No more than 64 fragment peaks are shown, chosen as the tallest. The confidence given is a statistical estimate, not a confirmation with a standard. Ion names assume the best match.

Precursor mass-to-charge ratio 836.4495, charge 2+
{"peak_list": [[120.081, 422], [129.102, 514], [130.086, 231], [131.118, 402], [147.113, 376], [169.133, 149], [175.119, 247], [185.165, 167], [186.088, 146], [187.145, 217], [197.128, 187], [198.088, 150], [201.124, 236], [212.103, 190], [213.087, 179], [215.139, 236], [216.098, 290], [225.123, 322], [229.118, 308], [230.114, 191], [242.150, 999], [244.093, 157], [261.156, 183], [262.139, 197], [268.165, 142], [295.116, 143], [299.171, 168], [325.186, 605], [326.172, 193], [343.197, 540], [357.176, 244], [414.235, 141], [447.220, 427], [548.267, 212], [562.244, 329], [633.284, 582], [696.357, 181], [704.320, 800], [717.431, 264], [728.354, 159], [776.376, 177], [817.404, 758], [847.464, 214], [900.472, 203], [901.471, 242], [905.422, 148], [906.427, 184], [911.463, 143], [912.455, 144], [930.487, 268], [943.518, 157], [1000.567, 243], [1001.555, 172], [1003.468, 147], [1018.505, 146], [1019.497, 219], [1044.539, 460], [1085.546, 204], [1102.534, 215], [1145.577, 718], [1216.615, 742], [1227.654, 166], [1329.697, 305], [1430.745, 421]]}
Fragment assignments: 129.102 [y1-H2O]; 130.086 [y1-NH3]; 147.113 [y1]; 186.088 [int NA]; 187.145 [int TL-CO]; 197.128 [int TL-H2O]; 198.088 [int TN-H2O]; 212.103 [int QT-H2O]; 215.139 [int TL]; 216.098 [int TN]; 225.123 [b2-NH3]; 230.114 [int QT]; 242.150 [b2]; 262.139 [y2]; 325.186 [b3-H2O]; 326.172 [b3-NH3]; 343.197 [b3]; 414.235 [int QTLA]; 447.220 [y4]; 562.244 [y5]; 633.284 [y6]; 704.320 [y7]; 817.404 [y8]; 930.487 [y9]; 1044.539 [y10]; 1145.577 [y11]; 1216.615 [y12]; 1329.697 [y13]; 1430.745 [y14]
Candidates:
* LQTLATNLLAADNADK - 99%
PTMs: none
Chemical formula: C71H122N20O26
Precursor error: +0.3 ppm
Backbone bonds with an ion: 13 of 15
Protein: WD repeat-containing protein 7 isoform X1 (wdr7, A0AC58IBW0)
Probable second peptide in the scan: IDQFM[Oxidation]LELDGTENK/2 at m/z 834.90, with 229.118 [b2]; 261.156 [y2]; 357.176 [b3]; 548.267 [y5]; 776.376 [y7]; 905.422 [y8]; 1018.505 [y9]

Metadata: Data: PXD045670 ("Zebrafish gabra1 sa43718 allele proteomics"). Source species: Danio rerio. Experimental condition: material: whole brain homogenate. The proteins had been digested by trypsin. Acquisition instrument: Q Exactive.